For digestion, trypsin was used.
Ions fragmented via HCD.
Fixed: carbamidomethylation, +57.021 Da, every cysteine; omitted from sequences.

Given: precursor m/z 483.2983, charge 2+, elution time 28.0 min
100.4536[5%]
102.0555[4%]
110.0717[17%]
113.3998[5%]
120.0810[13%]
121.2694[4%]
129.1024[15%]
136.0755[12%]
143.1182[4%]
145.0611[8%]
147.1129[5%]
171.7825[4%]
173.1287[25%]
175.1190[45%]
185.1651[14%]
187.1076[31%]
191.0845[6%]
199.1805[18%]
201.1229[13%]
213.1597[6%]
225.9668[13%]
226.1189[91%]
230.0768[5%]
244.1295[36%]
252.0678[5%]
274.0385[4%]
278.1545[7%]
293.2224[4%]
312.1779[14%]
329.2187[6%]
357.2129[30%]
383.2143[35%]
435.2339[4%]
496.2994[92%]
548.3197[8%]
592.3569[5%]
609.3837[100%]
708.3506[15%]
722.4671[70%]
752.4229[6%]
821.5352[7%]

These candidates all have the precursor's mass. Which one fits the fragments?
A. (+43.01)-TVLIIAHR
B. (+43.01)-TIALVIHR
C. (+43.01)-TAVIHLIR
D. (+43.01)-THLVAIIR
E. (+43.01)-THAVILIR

Option A. Matched fragment ions of the b and y series: 10 for A, 4 for B, 3 for C, 3 for D and 3 for E.

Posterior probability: 90%
What each peak is: 110.0717 immonium H, 145.0611 b1, 175.1190 y1, 185.1651 VL-CO internal, 213.1597 VL internal, 226.1189 b2-H2O, 244.1295 b2, 312.1779 y2, 329.2187 a3, 357.2129 b3, 383.2143 y3, 496.2994 y4, 592.3569 y5-NH3, 609.3837 y5, 722.4671 y6, 821.5352 y7